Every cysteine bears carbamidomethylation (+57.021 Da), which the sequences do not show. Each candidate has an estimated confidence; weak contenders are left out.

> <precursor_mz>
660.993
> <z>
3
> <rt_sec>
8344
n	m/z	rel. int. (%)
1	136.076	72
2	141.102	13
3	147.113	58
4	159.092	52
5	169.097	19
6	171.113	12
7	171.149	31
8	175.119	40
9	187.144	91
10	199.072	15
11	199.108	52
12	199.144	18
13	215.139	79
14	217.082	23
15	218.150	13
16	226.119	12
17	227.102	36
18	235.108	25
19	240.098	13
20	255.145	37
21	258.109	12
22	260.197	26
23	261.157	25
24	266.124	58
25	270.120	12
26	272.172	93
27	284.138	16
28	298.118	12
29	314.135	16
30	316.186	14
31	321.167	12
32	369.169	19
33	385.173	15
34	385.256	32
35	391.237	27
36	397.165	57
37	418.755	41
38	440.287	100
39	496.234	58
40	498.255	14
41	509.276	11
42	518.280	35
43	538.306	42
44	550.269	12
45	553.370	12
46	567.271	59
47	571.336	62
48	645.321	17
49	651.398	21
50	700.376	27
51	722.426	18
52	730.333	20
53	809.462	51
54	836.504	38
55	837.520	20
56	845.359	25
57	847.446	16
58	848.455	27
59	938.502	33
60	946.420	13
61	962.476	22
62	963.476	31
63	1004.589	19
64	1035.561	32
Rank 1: AGHMVAYDTPESAIFMLK (confident, 99%)
Modifications: none | Cleavages seen: 14 of 17 | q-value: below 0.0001 | Protein match: Retinoid-inducible serine carboxypeptidase (CELE_Y32F6A.5, G5EDP0) | Protein positions: 420-437 | Species: Caenorhabditis elegans | Order not shown by the fragments: A1-H3, A13-I14
Ions assigned: 147.11 is y1; 260.20 is y2; 391.24 is y3; 538.31 is y4; 722.43 is y6; 809.46 is y7; 938.50 is y8; 1035.56 is y9; 518.28 is y9++; 266.12 is b3; 397.17 is b4; 496.23 is b5; 567.27 is b6; 284.14 is b6++; 730.33 is b7; 845.36 is b8; 509.28 is y9-H2O++; 369.17 is a4; 314.14 is int. DTP; 385.17 is int. PESA; 498.26 is int. PESAI; 645.32 is int. PESAIF; 136.08 is imm. Y

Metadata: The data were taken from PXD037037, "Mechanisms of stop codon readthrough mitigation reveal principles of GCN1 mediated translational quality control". Species listed for the study: Caenorhabditis elegans and Homo sapiens. Proteins were subjected to digestion with trypsin. These are HCD spectra acquired on Q Exactive HF.